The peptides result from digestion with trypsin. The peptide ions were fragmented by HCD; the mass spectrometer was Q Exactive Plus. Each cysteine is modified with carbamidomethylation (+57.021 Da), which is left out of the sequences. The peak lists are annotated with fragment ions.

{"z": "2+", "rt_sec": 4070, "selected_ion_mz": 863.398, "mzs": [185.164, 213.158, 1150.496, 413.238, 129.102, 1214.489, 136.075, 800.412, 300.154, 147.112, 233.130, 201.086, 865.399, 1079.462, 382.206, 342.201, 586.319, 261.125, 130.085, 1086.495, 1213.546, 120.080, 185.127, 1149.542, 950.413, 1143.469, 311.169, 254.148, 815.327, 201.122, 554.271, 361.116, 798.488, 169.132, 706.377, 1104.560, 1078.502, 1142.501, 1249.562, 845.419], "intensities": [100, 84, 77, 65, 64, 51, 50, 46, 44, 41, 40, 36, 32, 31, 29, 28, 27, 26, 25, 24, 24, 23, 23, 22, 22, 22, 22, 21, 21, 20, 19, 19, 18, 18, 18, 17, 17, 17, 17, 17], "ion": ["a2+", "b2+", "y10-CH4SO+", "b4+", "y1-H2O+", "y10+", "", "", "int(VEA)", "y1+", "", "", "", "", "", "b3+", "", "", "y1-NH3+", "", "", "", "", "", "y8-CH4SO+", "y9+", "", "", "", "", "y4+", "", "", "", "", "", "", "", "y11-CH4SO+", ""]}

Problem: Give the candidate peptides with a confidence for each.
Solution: LVEAVAETDEDLM(ox)M(ox)K (0.99)

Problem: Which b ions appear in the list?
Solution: b2, b3 and b4.

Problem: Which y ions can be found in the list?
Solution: y1, y4, y9 and y10.

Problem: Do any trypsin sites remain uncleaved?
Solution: Missed sites: 0.

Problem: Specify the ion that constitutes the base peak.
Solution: Peak m/z 185.164 -> a2+: the first 2 residues (LV), charge 1+, minus CO.